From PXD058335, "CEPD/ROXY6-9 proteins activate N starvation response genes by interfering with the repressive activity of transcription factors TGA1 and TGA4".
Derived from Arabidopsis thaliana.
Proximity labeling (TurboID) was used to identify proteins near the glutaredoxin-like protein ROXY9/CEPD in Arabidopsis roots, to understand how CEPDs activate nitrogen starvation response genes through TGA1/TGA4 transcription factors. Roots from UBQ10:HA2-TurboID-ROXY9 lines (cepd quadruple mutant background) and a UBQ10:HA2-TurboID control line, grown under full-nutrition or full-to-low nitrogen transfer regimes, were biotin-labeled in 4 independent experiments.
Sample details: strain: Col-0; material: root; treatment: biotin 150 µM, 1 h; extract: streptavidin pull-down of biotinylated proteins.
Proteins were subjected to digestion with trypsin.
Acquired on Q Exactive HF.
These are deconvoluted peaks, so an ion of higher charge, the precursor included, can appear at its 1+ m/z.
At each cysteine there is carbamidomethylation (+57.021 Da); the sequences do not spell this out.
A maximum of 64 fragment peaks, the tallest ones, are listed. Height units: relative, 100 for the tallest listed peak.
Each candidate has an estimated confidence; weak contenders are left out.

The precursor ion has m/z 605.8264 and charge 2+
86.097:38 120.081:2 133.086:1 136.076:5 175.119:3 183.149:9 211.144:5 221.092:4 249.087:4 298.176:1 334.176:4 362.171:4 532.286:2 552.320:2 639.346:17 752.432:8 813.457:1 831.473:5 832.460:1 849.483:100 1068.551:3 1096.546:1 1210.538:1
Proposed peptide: [+27.9949]-GYIPLSTYLR
Estimated confidence: fairly confident, 85%
Next best: none in contention
Modified residues: formylation on the N-terminus; Formula: C57H87N13O16; Calculated mass: 1209.6394 Da; Precursor mass error: -0.9 ppm; Share of listed intensity explained: 94%; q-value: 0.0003; Residues whose order the peaks leave open: G1-Y2, T7-L9
Interpreted peaks:
86.097 38 imm(L/I)
120.081 2 n/a
133.086 1 n/a
136.076 5 imm(Y)
175.119 3 y1
183.149 9 internal-IP-CO
211.144 5 internal-IP
221.092 4 a2
249.087 4 b2
298.176 1 internal-PLS
334.176 4 a3
362.171 4 b3
532.286 2 n/a
552.320 2 y4
639.346 17 y5
752.432 8 y6
813.457 1 n/a
831.473 5 y7-H2O
832.460 1 y7-NH3
849.483 100 y7
1068.551 3 n/a
1096.546 1 n/a
1210.538 1 n/a